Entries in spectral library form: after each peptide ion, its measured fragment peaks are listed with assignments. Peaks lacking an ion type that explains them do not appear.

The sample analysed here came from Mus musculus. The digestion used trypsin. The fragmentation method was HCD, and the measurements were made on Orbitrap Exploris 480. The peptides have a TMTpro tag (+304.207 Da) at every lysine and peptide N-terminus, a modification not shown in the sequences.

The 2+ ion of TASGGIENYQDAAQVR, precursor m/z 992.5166
175.1205 209 y(1)
305.2170 90 cleaved tag
378.2710 42 a(1)
385.2227 42 y(3)-NH3
406.2663 140 b(1)
473.2863 83 y(4)
477.3031 108 b(2)
544.3245 999 y(5)
659.3522 122 y(6)
678.3843 58 b(5)
791.4655 128 b(6)
920.5098 122 b(7)
950.4768 91 y(8)
984.0043 121 prec-NH3²⁺
1034.5504 73 b(8)
1047.4894 65 y(9)-NH3
1064.5212 172 y(9)
1363.6733 74 y(12)
1420.6936 82 y(13)
1507.7230 187 y(14)
1578.7645 121 y(15)
1579.7689 127 y(15) iso1
Conf.: 0.99

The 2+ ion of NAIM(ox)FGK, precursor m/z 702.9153
305.2154 345 cleaved tag
391.2656 127 a(1)
419.2596 325 b(1)
451.3218 331 y(1)
462.3026 224 a(2)
490.2976 697 b(2)
508.3452 381 y(2)
575.3871 639 a(3)
603.3821 780 b(3)
655.4144 391 y(3)
670.9165 999 prec-CH4SO²⁺
686.4191 201 b(4)-CH4SO
738.4525 611 y(4)-CH4SO
750.4191 146 b(4)
802.4503 130 y(4)
833.4903 134 b(5)-CH4SO
851.5372 174 y(5)-CH4SO
890.5123 60 b(6)-CH4SO
897.4882 62 b(5)
922.5743 159 y(6)-CH4SO
Conf.: 0.99

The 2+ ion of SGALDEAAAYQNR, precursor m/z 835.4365
136.0768 149 Y immonium
158.0936 133 y(1)-NH3
175.1205 428 y(1)
272.1379 92 y(2)-NH3
305.2173 268 cleaved tag
392.2493 211 b(1)
449.2701 114 b(2)
520.3102 245 b(3)
633.3934 127 b(4)
651.3261 149 y(5)
748.4230 385 b(5)
793.4029 408 y(7)
877.4670 191 b(6)
904.4358 128 y(8)-H2O
922.4448 999 y(8)
948.5046 199 b(7)
1019.5400 169 b(8)
1037.4757 141 y(9)
1090.5808 117 b(9)
1278.6158 172 y(12)
1279.6261 205 y(12) iso1
Conf.: 0.99

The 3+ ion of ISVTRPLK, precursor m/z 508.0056
305.2153 389 cleaved tag
331.2336 193 y(3)²⁺
390.3052 169 a(1)
418.3000 354 b(1)
431.2793 251 b(5)²⁺
451.3216 599 y(1)
487.3216 86 b(2)-H2O
505.3332 383 b(2)
552.8589 116 y(7)²⁺
564.4068 223 y(2)
586.3903 102 b(3)-H2O
604.4017 336 b(3)
661.4592 999 y(3)
800.5350 106 y(4)-NH3
844.5253 177 b(5)-NH3
1104.7108 166 y(7)
Conf.: 0.99

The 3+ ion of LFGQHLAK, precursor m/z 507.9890
120.0817 161 F immonium
186.0889 22 int(GQ)
223.1572 94 int(HL-CO)
251.1522 97 int(HL)
305.2164 163 cleaved tag
323.1487 18 int(GQH)
333.1577 21 int(FGQ)
386.7570 44 y(4)²⁺
390.3066 146 a(1)
418.3018 450 b(1)
444.2602 144 b(5)²⁺
451.3237 417 y(1)
522.3615 785 y(2)
552.8314 20 y(7)²⁺
565.3715 279 b(2)
622.3937 310 b(3)
635.4465 360 y(3)
722.4579 292 a(4)
750.4531 999 b(4)
772.5056 49 y(4)
859.5155 36 a(5)
887.5139 73 b(5)
Conf.: 0.99